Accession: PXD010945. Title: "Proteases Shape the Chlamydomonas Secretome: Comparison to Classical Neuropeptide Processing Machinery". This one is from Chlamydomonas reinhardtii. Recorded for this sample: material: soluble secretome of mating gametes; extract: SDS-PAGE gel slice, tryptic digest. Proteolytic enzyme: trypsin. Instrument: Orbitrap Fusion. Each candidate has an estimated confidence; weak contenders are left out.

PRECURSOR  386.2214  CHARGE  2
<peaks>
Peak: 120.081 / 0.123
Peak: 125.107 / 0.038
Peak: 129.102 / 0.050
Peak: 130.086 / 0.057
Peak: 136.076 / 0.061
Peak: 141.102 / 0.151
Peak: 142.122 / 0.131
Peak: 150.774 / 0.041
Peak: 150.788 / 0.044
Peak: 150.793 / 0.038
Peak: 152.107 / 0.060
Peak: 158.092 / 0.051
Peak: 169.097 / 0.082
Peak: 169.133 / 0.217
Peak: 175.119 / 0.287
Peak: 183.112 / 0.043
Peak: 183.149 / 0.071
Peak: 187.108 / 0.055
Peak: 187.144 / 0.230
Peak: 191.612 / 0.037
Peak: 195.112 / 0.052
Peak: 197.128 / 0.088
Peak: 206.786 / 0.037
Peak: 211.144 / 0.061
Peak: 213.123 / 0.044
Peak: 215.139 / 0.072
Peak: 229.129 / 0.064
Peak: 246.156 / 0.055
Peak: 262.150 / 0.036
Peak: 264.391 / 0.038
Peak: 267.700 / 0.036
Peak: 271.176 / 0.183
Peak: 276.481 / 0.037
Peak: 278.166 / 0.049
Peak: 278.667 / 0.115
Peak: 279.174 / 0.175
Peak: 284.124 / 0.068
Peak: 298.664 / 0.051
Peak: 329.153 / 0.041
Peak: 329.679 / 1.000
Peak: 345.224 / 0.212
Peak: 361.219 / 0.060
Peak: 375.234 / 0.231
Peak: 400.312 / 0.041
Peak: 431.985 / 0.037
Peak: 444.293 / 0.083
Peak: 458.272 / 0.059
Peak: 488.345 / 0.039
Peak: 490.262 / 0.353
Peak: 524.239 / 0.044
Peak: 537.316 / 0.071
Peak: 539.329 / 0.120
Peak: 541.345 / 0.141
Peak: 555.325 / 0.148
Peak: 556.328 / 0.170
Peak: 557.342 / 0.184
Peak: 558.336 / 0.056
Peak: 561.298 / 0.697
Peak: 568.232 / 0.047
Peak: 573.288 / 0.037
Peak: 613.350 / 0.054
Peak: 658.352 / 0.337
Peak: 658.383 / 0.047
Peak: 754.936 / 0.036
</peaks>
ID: LPADISR
Posterior probability: 0.99
Lower-ranked matches: n/a
Modifications: none
Elemental formula: C33H58N10O11
Calculated monoisotopic mass: 770.4287 Da
Error: -0.5 ppm
Backbone bonds with an ion: 6 of 6
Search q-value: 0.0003
Neutral mass: 770.428 Da
Peak identities: {"141.102": "PA-CO internal", "158.092": "y1-NH3", "169.097": "PA internal", "175.119": "y1", "183.149": "a2", "211.144": "b2", "262.150": "y2", "284.124": "PAD internal", "329.679": "y6 2+", "375.234": "y3", "490.262": "y4", "561.298": "y5", "658.352": "y6"}